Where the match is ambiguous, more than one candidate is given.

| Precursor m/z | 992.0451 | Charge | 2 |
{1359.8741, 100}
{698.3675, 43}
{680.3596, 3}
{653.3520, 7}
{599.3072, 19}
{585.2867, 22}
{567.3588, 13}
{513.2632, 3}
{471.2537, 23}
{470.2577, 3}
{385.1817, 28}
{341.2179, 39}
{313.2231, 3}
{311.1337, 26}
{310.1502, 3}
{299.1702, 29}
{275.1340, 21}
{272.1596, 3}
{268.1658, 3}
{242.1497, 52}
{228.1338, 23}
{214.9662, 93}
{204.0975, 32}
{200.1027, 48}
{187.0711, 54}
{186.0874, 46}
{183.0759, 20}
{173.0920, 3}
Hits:
1) GALVEDIINTVAITAVQAQG [90%]
Error: +3.6 ppm | Backbone bonds with an ion: 7 of 19 | Neutral mass: 1982.076 Da
Interpreted peaks:
ion	m/z
y2-H2O	186.0874
y2-NH3	187.0711
y2	204.0975
b3	242.1497
int. TVA	272.1596
y3	275.1340
int. AVQ	299.1702
a4	313.2231
b4	341.2179
y4-H2O	385.1817
b5	470.2577
b6	585.2867
b7-H2O	680.3596
b7	698.3675

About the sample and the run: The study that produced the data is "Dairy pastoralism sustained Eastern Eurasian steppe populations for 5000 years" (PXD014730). Sample details: organism: Homo sapiens (ancient); material: dental calculus; extract: demineralized, SP3 protein extraction. Digest: trypsin. MS/MS acquired on Q Exactive.